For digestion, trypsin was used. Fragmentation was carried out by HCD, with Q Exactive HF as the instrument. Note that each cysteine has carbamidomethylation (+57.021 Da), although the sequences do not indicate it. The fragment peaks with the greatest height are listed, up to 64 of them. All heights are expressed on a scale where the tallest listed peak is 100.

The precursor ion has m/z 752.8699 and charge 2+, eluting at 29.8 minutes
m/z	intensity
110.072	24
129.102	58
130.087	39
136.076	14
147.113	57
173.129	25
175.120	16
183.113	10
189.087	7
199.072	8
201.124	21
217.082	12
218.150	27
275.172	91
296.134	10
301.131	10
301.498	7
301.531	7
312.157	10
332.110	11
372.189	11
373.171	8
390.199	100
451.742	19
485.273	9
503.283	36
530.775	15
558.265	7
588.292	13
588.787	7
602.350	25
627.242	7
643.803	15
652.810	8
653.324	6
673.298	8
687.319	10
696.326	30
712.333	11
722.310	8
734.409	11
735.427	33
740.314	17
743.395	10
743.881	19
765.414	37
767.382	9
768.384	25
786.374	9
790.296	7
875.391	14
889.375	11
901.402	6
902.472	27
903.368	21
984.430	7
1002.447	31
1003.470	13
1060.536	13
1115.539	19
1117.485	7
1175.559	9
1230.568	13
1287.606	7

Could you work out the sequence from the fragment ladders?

The uncharged mass of the precursor at m/z 752.8699 (2+) is 1503.725 Da.

y series | from C-terminus | start H2O + H+ (19.018):
y1 147.113: +128.095 = K
y2 218.150: +71.037 = A
y3 275.172: +57.022 = G
y4 390.199: +115.027 = maybe D
y5 503.283: +113.084 = L/I
y6 602.350: +99.067 = V
y7 765.414: +163.064 = Y
y8 902.472: +137.058 = H
y10 1060.536: +158.064 = a gap (could be A + S, or G + T, in either order)
y11 1175.559: +115.023 = D
From the final y ion to the full peptide (MH+): 329.17 = a gap, not read here

b series, N-terminal residue first, counted from a proton (1.007):
b2 201.124: +200.117 = a gap (could be L/I + S, or T + V, in either order)
b(n) 740.314: +539.190 = a gap, not read here
b(n) 1002.447: +262.133 = a gap (could be V + Y, in either order)
b(n) 1115.539: +113.092 = L/I
b(n) 1230.568: +115.029 = maybe D
From the last b ion to the whole peptide (MH+ - H2O): 256.15 = a gap (could be K + Q, in either order)

Joining the ladders at b 201.124 and y 1175.559: 129.06 = E

What the steps support is [200.117 Da]ED[158.064 Da]HYVL[115.029 Da]GAK; they leave the rest open. L stands for leucine or isoleucine, which have the same mass.

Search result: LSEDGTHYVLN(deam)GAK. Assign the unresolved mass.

200.117 = LS (calculated 200.116)
158.064 = GT (calculated 158.069)
115.029 = N(deam) (calculated 115.027)
Its calculated mass is 1503.721 Da, and the precursor gives 1503.725.

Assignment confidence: near certain
Labelled peaks: imm(H) = 110.072 | y1-H2O = 129.102 | y1-NH3 = 130.087 | imm(Y) = 136.076 | y1 = 147.113 | a2 = 173.129 | b2-H2O = 183.113 | SE-CO internal = 189.087 | SE-H2O internal = 199.072 | b2 = 201.124 | SE internal = 217.082 | y2 = 218.150 | y3 = 275.172 | GTH internal = 296.134 | HY internal = 301.131 | b3-H2O = 312.157 | SED internal = 332.110 | y4-H2O = 372.189 | y4-NH3 = 373.171 | y4 = 390.199 | y8++ = 451.742 | y5 = 503.283 | y10++ = 530.775 | y11++ = 588.292 | y6 = 602.350 | y12-H2O++ = 643.803 | y12++ = 652.810 | y13-H2O++ = 687.319 | y13++ = 696.326 | b7-H2O = 722.310 | b7 = 740.314 | y7 = 765.414 | y8 = 902.472 | b9 = 1002.447 | y10 = 1060.536 | b10 = 1115.539 | y11 = 1175.559 | b11 = 1230.568